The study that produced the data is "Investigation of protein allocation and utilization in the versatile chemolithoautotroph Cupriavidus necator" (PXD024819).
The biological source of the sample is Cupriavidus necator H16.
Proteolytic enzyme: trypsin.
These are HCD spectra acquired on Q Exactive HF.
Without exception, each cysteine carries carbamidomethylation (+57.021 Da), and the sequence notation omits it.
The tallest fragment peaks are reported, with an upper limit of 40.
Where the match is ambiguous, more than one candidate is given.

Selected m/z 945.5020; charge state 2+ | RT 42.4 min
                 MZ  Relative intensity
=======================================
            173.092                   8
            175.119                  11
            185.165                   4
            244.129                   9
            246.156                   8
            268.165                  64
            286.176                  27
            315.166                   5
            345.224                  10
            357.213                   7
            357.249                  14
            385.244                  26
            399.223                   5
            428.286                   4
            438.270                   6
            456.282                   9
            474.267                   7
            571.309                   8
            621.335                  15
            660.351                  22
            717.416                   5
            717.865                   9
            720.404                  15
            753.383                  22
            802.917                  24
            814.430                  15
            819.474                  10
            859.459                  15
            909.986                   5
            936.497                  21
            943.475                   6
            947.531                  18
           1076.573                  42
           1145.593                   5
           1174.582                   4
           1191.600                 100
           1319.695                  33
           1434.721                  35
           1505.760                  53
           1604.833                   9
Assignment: ATLVADKN(+0.98)EQVVFEVAR
How sure: 0.99
Not ruled out: none
Formula: C83H136N22O28; Precursor error: +0.0 ppm; Intensity explained: 97%; Cleavages seen: 16 of 16; Measured neutral mass: 1888.989 Da
Fragment assignments:
  173.092 b2
  175.119 y1
  244.129 int DK
  246.156 y2
  268.165 b3-H2O
  286.176 b3
  315.166 int ADK
  345.224 y3
  357.249 a4
  385.244 b4
  399.223 int LVAD
  428.286 a5
  438.270 b5-H2O
  456.282 b5
  474.267 y4
  571.309 b6
  621.335 y5
  660.351 y11²⁺
  717.865 y12²⁺
  720.404 y6
  753.383 y13²⁺
  802.917 y14²⁺
  814.430 b8
  819.474 y7
  859.459 y15²⁺
  909.986 y16²⁺
  936.497 precursor-H2O²⁺
  943.475 b9
  947.531 y8
  1076.573 y9
  1174.582 y10-NH3
  1191.600 y10
  1319.695 y11
  1434.721 y12
  1505.760 y13
  1604.833 y14